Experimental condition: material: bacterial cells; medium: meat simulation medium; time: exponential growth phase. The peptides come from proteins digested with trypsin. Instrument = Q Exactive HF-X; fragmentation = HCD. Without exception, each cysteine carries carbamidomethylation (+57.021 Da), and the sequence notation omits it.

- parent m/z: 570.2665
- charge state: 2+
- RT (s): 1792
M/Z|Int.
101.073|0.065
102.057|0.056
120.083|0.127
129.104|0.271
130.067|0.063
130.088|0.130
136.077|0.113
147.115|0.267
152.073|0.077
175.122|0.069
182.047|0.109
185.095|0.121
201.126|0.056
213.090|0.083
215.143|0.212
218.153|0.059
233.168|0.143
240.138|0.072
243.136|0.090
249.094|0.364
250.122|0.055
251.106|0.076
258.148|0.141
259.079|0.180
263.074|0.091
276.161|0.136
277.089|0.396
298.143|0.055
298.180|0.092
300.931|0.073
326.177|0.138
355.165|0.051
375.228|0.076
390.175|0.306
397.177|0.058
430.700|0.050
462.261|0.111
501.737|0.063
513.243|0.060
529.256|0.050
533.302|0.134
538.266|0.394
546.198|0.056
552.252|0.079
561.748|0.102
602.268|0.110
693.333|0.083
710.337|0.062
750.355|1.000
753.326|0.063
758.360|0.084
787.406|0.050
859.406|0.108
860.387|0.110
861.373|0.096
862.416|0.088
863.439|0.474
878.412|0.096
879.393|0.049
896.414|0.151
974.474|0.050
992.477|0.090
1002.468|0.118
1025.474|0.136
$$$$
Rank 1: M[+15.9949]EIGCASVEK
Match confidence: 0.99
Other possibilities: none in contention
Precursor error: +16.3 ppm
From protein: Cell shape-determining protein MreB (mreB, A0AAW9JX55)
Taxon: Carnobacterium maltaromaticum
Measured neutral mass: 1138.518 Da
Residues whose order the peaks leave open: none
Fragment matches: imm(E) = 102.057; y1-H2O+ = 129.104; y1-NH3+ = 130.088; y1+ = 147.115; b2-CH4SO+ = 213.090; int. EI-CO = 215.143; int. EI = 243.136; a2+ = 249.094; y2-H2O+ = 258.148; b2-H2O+ = 259.079; y2+ = 276.161; b2+ = 277.089; b3-CH4SO+ = 326.177; y3+ = 375.228; b3+ = 390.175; y4+ = 462.261; y5+ = 533.302; p-CH4SO++ = 538.266; p-NH3++ = 561.748; y6+ = 693.333; y7+ = 750.355; y8+ = 863.439; y9-H2O+ = 974.474; y9+ = 992.477